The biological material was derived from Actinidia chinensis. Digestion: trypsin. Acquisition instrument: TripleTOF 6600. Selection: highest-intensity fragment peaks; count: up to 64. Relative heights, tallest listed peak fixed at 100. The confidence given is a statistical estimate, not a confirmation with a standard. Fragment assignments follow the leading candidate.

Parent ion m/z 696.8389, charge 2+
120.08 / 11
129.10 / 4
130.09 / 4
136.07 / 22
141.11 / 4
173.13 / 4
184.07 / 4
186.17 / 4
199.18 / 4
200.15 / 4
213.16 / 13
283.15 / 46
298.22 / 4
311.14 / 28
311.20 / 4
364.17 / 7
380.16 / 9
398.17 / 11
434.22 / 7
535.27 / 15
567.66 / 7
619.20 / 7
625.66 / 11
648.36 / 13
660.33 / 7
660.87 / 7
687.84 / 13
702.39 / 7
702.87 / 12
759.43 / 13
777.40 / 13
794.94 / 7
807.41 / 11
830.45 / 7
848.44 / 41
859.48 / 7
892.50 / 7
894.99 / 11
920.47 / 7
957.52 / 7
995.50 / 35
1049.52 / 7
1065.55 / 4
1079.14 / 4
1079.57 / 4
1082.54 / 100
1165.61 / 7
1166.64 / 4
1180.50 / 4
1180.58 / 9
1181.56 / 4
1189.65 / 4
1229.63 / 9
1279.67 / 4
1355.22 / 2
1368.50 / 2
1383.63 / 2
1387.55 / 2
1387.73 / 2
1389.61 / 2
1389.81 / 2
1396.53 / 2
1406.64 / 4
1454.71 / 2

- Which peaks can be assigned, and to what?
  * 434.22 = y4
* 535.27 = y5
* 648.36 = y6
* 777.40 = y7
* 848.44 = y8
* 995.50 = y9
* 1082.54 = y10
* 311.14 = b2
* 398.17 = b3
* 129.10 = y1-18
* 380.16 = b3-18
* 283.15 = a2
* 687.84 = precursor-18^2
* 120.08 = immonium F
* 136.07 = immonium Y

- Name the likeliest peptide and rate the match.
  YFSFAELTDATK (confidence 0.99)